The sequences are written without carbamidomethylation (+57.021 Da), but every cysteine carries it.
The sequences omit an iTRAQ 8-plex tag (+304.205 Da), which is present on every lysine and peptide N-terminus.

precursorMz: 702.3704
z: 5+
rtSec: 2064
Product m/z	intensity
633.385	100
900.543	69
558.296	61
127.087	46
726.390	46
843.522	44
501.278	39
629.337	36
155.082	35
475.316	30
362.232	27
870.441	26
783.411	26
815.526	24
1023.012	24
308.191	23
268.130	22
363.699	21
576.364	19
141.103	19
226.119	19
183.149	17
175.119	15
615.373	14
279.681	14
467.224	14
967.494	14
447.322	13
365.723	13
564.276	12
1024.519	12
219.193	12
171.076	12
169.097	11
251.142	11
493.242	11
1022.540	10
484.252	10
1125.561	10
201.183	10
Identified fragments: 175.119 -> y1 | 501.278 -> y5 | 251.142 -> y5 2+ | 558.296 -> y6 | 629.337 -> y7 | 726.390 -> y8 | 363.699 -> y8 2+ | 783.411 -> y9 | 870.441 -> y10 | 967.494 -> y11 | 484.252 -> y11 2+ | 1024.519 -> y12 | 1125.561 -> y13 | 362.232 -> b1 | 475.316 -> b2 | 576.364 -> b3 | 633.385 -> b4 | 843.522 -> b6 | 900.543 -> b7 | 615.373 -> b4-H2O | 447.322 -> a2 | 815.526 -> a6 | 127.087 -> internal-GP-CO | 141.103 -> internal-PA-CO | 155.082 -> internal-GP | 169.097 -> internal-PA | 171.076 -> internal-P(+15.99)G | 226.119 -> internal-GPA | 268.130 -> internal-GPP(+15.99) | 467.224 -> internal-PSGPAG
Possible peptides:
1. GLTGPIGPP(+15.99)GP(+15.99)AGAP(+15.99)GDKGETGPSGPAGPTGAR (prob. 25%)
2. GLTGPIGP(+15.99)P(+15.99)GPAGAP(+15.99)GDKGETGPSGPAGPTGAR (prob. 25%)
These differ only in where the modification sits.

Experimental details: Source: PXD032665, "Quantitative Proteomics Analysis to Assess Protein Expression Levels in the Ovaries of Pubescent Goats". Organism of origin: Capra hircus. Recorded for this sample: strain: Anhui white goat; material: ovary; itraq mix: prepubertal and pubertal ovaries. For digestion, trypsin was used. Note that the instrument was Q Exactive HF.